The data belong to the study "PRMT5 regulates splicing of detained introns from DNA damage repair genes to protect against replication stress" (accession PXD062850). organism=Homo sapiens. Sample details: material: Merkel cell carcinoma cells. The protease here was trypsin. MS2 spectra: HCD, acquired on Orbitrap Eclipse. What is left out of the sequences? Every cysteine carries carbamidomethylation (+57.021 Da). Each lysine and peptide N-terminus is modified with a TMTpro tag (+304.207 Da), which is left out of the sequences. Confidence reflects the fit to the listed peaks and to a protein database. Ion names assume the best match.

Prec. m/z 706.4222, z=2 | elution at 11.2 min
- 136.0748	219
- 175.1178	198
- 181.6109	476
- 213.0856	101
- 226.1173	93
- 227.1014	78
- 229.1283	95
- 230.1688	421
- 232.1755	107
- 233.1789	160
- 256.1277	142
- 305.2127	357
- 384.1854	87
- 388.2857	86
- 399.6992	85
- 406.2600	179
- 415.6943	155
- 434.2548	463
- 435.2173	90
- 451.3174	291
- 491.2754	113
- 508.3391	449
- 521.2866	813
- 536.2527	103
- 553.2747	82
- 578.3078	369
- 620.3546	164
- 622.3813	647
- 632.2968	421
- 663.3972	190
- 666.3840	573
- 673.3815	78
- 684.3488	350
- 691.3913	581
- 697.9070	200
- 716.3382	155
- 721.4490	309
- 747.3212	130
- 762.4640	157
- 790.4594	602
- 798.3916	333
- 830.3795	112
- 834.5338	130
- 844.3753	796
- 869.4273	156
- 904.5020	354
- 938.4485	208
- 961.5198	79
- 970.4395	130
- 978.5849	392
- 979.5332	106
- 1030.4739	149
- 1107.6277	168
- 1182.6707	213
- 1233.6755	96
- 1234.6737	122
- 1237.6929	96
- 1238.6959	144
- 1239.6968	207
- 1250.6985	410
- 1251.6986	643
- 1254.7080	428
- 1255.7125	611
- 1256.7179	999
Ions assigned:
- 622.3813: y3
- 790.4594: b5
- 691.3913: b4
- 434.2548: b1
- 508.3391: y2
- 978.5849: y7
- 578.3078: b3
- 305.2127: whole tag
- 904.5020: b6
- 721.4490: y4
- 451.3174: y1
- 697.9070: p-17^2
- 663.3972: a4
- 406.2600: a1
- 762.4640: a5
- 834.5338: y5
- 491.2754: b2
- 961.5198: b7
- 673.3815: b4-18
Sequence: EGSLVNGK - 99%
Theoretical neutral mass: 1410.8328 Da
Intensity explained: 34%
Protein: Fanconi anemia group I protein (FANCI, Q9NVI1)
Protein positions: 118-125
Taxon: Homo sapiens